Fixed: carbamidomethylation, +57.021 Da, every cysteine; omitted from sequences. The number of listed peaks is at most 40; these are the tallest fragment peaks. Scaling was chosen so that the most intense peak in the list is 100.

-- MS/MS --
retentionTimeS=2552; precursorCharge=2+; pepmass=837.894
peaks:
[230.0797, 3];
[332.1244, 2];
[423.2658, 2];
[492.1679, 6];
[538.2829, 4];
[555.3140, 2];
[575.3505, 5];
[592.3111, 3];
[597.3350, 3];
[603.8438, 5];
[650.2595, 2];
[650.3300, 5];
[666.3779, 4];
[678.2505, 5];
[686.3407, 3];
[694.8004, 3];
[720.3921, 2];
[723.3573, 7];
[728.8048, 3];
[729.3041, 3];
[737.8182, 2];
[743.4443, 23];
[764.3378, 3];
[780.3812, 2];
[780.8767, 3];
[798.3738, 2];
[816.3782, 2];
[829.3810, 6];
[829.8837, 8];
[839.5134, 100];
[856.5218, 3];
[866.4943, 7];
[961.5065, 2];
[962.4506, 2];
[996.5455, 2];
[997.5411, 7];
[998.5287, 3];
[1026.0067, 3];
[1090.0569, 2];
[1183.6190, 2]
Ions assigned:
ion	m/z
y3+	423.2658
y4+	538.2829
y5+	666.3779
y7+	866.4943
y8+	997.5411
y9+	1183.6190
y9++	592.3111
y11++	723.3573
y12++	780.3812
b2+	230.0797
b4+	492.1679
b5+	678.2505
a5+	650.2595
parent-NH3++	829.3810
y12++ 13C	780.8767
parent-NH3++ 13C	829.8837
Plausible peptides:
1. DNFDWMSLKDYLK (0.99)
Molecular formula: C77H111N17O23S | Intensity explained: 28% | Measured neutral mass: 1673.773 Da

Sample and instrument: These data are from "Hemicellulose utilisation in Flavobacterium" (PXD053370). The material is from Flavobacterium sp. F52. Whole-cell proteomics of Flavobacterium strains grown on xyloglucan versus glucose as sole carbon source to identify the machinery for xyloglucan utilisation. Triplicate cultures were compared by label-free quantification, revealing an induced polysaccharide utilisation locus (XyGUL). Sample details: strain: DSM2064 (UW101); material: whole cells; medium: minimal A medium with glucose. The peptides come from proteins digested with trypsin. Data acquired on Orbitrap Fusion.